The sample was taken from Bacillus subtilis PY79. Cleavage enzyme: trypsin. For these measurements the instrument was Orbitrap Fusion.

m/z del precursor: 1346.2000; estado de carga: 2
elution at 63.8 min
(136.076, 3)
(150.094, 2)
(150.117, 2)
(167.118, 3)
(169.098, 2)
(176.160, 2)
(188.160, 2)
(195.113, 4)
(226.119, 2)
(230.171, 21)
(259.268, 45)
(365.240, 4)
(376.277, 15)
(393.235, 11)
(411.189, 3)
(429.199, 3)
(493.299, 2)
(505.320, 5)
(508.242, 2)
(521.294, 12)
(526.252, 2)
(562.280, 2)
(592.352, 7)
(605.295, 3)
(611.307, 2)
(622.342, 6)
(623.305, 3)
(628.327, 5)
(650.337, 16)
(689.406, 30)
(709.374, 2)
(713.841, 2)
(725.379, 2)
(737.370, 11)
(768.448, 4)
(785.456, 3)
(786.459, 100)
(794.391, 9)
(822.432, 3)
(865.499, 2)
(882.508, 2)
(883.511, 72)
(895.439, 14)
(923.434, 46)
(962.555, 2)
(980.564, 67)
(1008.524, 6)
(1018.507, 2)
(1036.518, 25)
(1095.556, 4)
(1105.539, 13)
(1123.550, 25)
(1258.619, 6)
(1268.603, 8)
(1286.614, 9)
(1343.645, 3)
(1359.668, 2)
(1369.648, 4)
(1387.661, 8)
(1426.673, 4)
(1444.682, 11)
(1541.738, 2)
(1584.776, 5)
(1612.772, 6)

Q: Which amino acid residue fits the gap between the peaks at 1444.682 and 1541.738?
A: Difference 97.056, in line with proline (P) (residue mass 97.053).

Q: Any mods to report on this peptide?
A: Yes. Mods: a TMT 6/10/11-plex tag on the N-terminus and a TMT 6/10/11-plex tag on K21.

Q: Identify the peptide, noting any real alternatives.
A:
#1 (tmt)-YQESGELSYTGPAVPPPPSEK(tmt): 99%

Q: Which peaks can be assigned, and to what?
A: Y immonium (136.076), internal-PP-CO (167.118), internal-PA (169.098), internal-PP (195.113), internal-GPA (226.119), tag ion (230.171), a1+ (365.240), y1+ (376.277), b1+ (393.235), internal-PPSE (411.189), a2+ (493.299), y2+ (505.320), internal-PPPSE (508.242), b2+ (521.294), y3+ (592.352), internal-PPPPSE (605.295), a3+ (622.342), b3+ (650.337), y4+ (689.406), a4+ (709.374), b4+ (737.370), y5-H2O+ (768.448), y5+ (786.459), b5+ (794.391), y6-H2O+ (865.499), y6+ (883.511), a6+ (895.439), b6+ (923.434), y7-H2O+ (962.555), y7+ (980.564), a7+ (1008.524), b7-H2O+ (1018.507), b7+ (1036.518), a8+ (1095.556), b8-H2O+ (1105.539), b8+ (1123.550), a9+ (1258.619), b9-H2O+ (1268.603), b9+ (1286.614), a10+ (1359.668), b10-H2O+ (1369.648), b10+ (1387.661), b11-H2O+ (1426.673), b11+ (1444.682), b12+ (1541.738), a13+ (1584.776), b13+ (1612.772)

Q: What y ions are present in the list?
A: y1, y2, y3, y4, y5, y6 and y7.

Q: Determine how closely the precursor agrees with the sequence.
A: By calculation the m/z is 1346.1995, which means an error of +0.3 ppm.

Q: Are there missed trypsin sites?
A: No, none.